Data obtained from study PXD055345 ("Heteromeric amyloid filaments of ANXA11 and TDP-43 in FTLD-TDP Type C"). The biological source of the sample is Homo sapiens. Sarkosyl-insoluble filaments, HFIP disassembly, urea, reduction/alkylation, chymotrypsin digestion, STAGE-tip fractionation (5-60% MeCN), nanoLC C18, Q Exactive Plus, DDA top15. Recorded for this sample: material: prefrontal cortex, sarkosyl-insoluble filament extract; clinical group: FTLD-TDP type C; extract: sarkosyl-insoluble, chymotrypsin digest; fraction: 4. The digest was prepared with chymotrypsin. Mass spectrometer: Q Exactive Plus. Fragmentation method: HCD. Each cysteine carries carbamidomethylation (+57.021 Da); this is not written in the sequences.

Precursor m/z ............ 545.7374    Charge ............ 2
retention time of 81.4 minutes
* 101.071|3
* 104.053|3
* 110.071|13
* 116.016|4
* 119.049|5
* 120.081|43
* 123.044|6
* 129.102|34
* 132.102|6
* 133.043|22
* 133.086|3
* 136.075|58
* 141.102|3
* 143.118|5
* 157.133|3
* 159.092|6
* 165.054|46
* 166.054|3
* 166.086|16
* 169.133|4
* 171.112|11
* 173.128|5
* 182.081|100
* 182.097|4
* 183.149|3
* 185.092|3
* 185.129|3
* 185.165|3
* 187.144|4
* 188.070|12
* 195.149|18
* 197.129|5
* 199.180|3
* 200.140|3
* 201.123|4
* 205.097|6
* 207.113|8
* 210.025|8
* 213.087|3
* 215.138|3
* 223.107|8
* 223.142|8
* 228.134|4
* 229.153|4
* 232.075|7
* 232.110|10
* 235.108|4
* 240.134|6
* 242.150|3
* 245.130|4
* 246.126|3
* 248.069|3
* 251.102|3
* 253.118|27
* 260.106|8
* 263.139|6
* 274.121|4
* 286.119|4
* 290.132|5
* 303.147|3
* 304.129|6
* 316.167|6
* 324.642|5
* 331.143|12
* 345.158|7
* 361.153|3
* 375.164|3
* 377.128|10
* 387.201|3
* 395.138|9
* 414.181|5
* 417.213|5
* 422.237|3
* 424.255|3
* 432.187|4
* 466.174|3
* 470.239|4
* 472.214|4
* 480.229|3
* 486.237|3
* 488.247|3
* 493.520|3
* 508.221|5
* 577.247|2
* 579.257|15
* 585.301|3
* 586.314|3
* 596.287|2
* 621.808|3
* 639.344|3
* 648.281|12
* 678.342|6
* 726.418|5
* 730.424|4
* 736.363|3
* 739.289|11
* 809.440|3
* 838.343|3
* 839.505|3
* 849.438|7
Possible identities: {"FSCIACVAY": 0.99}
Calculated mass: 1089.4623 Da; Error: -1.9 ppm; Source protein: Myeloid-associated differentiation marker (MYADM, Q96S97); Observed mass: 1089.460 Da
Assignments:
y1: 182.081
y2: 253.118
b2: 235.108
b3: 395.138
b4: 508.221
b5: 579.257
b6: 739.289
b3-H2O: 377.128
a2: 207.113
a4: 480.229
int(ACV): 331.143
int(CIA): 345.158
int(SCI): 361.153
int(SCIA): 432.187
imm. F: 120.081
imm. C(cam): 133.043
imm. Y: 136.075